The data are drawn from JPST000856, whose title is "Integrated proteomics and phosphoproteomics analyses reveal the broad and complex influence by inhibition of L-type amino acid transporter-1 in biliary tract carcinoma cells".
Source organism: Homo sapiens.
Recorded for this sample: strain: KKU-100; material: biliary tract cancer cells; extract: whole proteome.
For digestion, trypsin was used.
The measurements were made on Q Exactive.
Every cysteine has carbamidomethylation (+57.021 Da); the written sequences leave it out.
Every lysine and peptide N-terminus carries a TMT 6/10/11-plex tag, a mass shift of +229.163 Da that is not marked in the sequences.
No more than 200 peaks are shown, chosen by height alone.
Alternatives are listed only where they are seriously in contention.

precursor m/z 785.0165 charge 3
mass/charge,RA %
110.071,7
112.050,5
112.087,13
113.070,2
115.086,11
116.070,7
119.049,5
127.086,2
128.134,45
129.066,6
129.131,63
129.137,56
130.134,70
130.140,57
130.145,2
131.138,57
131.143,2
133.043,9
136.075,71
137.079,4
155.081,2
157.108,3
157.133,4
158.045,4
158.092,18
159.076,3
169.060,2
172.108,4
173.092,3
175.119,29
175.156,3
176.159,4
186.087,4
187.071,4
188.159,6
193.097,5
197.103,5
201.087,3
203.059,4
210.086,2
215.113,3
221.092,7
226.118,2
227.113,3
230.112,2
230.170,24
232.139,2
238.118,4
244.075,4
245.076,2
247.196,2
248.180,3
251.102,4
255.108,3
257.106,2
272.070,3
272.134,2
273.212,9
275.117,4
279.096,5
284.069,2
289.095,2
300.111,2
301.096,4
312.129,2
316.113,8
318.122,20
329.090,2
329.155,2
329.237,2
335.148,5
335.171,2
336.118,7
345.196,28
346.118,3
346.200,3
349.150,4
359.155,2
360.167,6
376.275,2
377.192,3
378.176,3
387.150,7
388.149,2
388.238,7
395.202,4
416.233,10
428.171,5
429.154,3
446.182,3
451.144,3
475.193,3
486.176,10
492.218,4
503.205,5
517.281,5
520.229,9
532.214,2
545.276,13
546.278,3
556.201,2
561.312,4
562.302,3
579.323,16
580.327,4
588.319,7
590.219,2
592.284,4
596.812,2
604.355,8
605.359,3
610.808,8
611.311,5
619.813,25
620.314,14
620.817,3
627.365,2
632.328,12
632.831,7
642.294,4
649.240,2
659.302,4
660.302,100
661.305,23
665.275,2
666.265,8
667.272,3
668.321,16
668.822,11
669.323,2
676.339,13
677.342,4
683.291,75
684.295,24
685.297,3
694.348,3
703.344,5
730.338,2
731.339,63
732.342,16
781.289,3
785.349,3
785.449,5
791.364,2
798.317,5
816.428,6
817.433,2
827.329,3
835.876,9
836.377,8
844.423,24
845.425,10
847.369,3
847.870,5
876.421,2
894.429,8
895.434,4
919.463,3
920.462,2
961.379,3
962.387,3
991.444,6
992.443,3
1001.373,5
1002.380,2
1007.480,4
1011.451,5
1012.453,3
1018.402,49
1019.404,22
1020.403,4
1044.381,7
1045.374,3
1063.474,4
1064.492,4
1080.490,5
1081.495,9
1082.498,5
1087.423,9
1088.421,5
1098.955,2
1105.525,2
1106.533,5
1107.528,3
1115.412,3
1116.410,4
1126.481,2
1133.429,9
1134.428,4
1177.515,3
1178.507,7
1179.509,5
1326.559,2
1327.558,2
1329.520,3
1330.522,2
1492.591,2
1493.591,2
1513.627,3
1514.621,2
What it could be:
1. DAEDAIYGRN[Deamidated]GYDYGQCR, very high, 99%
Chemical formula: C96[13C]4H146N27[15N]O36S
Protein match: Serine/arginine-rich splicing factor 9 (SRSF9, Q13242)
Species: Homo sapiens
Order not fixed by the main ion series: G8-R9, G15-Q16
Assignments: 660.302 b4; 683.291 y5; 136.075 Y immonium; 130.134 tag reporter; 129.131 tag reporter; 731.339 b5; 130.140 tag reporter; 131.138 tag reporter; 129.137 tag reporter; 1018.402 y8; 128.134 tag reporter; 175.119 y1; 345.196 b1; 684.295 y5 M+1; 230.170 tag ion; 844.423 b6; 661.305 b4 M+1; 1019.404 y8 M+1; 318.122 y2-NH3; 158.092 y1-NH3; 668.321 b10++; 732.342 b5 M+1; 112.087 R-NH3 immonium; 545.276 b3; 668.822 b10++ M+1; 416.233 b2; 845.425 b6 M+1; 835.876 b13++; 133.043 C(cam) immonium; 520.229 y4; 1133.429 y9; 316.113 internal AED; 836.377 b13++ M+1; 666.265 y5-NH3; 610.808 b9++; 336.118 internal N[Deamidated]GY; 388.238 a2; 221.092 internal YG; 387.150 internal AEDA; 816.428 a6; 703.344 a5; 335.148 y2; 517.281 a3; 279.096 internal YD; 611.311 b9++ M+1; 503.205 y4-NH3; 798.317 y6; 1001.373 y8-NH3; 847.870 y14++ M+1; 193.097 internal YG-CO; 251.102 internal YD-CO; 1007.480 b7; 187.071 internal DA; 137.079 Y immonium M+1; 1134.428 y9 M+1; 1116.410 y9-NH3; 1020.403 y8 M+2; 349.150 internal YGQ; 186.087 internal GQ; 642.294 b4-H2O; 492.218 internal YGRN[Deamidated]; 781.289 y6-NH3; 546.278 b3 M+1; 346.118 internal GQC; 201.087 internal AE; 847.369 y14++; 1115.412 y9-H2O; 685.297 y5 M+2; 173.092 internal AE-CO; 446.182 y3-NH3; 159.076 internal DA-CO; 1329.520 y11-NH3; 346.200 b1 M+1; 377.192 internal YGR; 667.272 y5-NH3 M+1; 157.108 y1-H2O; 962.387 y7 M+1; 961.379 y7; 451.144 internal N[Deamidated]GYD; 289.095 internal QC; 669.323 b10++ M+2; 1002.380 y8-NH3 M+1; 131.143 tag reporter; 329.155 internal GRN[Deamidated]; 817.433 a6 M+1; 245.076 internal ED; 272.134 internal RN[Deamidated]; 1492.591 y12-NH3; 1493.591 y12-NH3 M+1; 130.145 tag reporter; 1330.522 y11-NH3 M+1